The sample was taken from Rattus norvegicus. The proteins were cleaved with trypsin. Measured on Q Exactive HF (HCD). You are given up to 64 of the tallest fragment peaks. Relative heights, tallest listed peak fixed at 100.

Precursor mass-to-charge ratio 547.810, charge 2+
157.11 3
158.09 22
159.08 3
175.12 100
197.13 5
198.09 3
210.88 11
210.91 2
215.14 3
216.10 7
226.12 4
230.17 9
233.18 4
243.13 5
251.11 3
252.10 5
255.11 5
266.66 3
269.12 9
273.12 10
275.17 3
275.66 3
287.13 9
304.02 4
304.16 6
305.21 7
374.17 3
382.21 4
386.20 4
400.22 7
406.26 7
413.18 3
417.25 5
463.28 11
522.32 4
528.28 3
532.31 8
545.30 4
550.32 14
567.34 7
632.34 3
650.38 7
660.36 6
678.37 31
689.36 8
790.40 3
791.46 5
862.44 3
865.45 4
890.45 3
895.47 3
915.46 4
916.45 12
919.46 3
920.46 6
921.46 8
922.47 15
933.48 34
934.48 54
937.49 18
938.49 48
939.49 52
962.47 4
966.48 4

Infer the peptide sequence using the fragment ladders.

The precursor appears at m/z 547.810 with charge 2+; its neutral mass is 1093.605 Da.

y ladder as read from the C-terminus, with water plus a proton (19.018) as the base:
y1 175.12: +156.10 = R
y2 304.16: +129.04 = E
y3 417.25: +113.09 = L/I
y4 545.30: +128.05 = Q
y5 632.34: +87.04 = S
y6 689.36: +57.02 = G
Whole peptide (MH+) minus the last y ion: 405.25 = T with the terminal +304.21

b ions read from the N-terminal end; the starting point is a proton (1.007):
b1 406.26: +405.25 = T with the terminal +304.21
b2 463.28: +57.02 = G
b3 550.32: +87.04 = S
b4 678.37: +128.05 = Q
b5 791.46: +113.09 = L/I
Beyond the last b ion, up to the whole peptide (MH+, less water): 285.14 = perhaps E + R, or V + W (order unknown)

The matched peptide is (tmtpro)-TGSQLER, calculated mass 1093.605 Da. These steps cannot tell L from I.

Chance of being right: 99%
Fragment ions:
- y1 +R, 175.12
- y2 +E, 304.16
- y3 +L, 417.25
- y4 +Q, 545.30
- y5 +S, 632.34
- y6 +G, 689.36
- b1 +(tmtpro)-T, 406.26
- b2 +G, 463.28
- b3 +S, 550.32
- b4 +Q, 678.37
- b5 +L, 791.46
- y1-H2O, 157.11
- y1-NH3, 158.09
- y2-NH3, 287.13
- y3-NH3, 400.22
- y4-NH3, 528.28
- b3-H2O, 532.31
- b4-H2O, 660.36
- a3, 522.32
- a4, 650.38
- int(GSQ-H2O), 255.11
- int(GSQ), 273.12
- int(GSQL), 386.20
- tag ion, 305.21